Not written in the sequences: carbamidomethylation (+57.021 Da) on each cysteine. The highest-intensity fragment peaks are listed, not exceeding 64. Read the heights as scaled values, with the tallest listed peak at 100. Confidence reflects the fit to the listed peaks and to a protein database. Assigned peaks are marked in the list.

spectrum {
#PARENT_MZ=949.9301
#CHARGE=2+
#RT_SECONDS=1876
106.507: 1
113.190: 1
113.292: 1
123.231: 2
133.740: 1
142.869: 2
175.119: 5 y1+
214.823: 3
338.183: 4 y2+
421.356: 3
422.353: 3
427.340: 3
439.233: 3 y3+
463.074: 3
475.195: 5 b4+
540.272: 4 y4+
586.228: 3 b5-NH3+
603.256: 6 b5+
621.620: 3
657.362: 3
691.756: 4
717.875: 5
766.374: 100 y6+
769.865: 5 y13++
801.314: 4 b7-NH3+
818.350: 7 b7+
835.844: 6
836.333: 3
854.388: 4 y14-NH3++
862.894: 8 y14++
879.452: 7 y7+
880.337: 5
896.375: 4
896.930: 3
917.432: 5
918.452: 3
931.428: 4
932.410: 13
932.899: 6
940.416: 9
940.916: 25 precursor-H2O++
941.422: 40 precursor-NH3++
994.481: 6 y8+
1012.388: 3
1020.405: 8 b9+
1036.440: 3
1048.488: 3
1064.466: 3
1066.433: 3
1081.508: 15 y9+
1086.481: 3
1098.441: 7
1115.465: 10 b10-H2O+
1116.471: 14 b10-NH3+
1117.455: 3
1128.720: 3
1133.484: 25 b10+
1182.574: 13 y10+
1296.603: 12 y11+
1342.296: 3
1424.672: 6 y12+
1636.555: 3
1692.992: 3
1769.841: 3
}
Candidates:
1. SSWNQNTSDIPETTYR	0.99
Molecular formula: C80H119N23O31
Error: +0.7 ppm

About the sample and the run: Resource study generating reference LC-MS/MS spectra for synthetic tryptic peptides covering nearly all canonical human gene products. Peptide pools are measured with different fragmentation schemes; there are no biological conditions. Sample details: run type: standard. Fragmented by HCD. The sample consists of synthetic peptides.